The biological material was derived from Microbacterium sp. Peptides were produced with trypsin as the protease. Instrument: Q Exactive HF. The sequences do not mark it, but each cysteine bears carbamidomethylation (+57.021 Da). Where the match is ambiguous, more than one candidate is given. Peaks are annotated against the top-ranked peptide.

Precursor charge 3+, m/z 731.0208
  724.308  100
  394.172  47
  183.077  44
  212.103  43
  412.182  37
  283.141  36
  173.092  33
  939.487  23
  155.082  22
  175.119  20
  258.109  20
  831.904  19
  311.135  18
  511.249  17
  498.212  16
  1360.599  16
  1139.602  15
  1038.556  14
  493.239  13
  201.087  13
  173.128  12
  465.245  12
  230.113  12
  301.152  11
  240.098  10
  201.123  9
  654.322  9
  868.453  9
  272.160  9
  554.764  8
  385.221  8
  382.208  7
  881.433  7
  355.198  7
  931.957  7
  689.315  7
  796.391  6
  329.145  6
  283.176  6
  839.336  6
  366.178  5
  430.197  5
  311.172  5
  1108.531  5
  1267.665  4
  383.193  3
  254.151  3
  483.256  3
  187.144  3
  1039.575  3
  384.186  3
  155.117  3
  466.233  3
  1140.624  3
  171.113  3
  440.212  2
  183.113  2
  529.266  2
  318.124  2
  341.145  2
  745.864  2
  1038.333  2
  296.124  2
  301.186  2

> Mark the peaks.
y1 175.119, y3 498.212, y5 724.308, y6 839.336, y8 1108.531, y8^2+ 554.764, y11^2+ 689.315, y12^2+ 745.864, y14^2+ 831.904, y15^2+ 881.433, y16^2+ 931.957, b2 201.087, b3 258.109, b4 329.145, b5 430.197, b6 529.266, y2-NH3 318.124, y11-NH3 1360.599, b2-H2O 183.077, b3-H2O 240.098, b4-H2O 311.135, b5-H2O 412.182, b6-H2O 511.249, a2 173.092, a3 230.113, a4 301.152, internal PG 155.082, internal VA 171.113, internal TV-CO 173.128, internal TV-H2O 183.113, internal TV 201.123, internal ATV-H2O 254.151, internal ATV 272.160, internal IPGD 383.193, internal DLR 385.221, internal PGDLRD 654.322

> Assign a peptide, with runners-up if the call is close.
EAGATVATIPGDLRDPEYCR (very strong)

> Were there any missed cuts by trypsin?
Uncut after R14; total 1.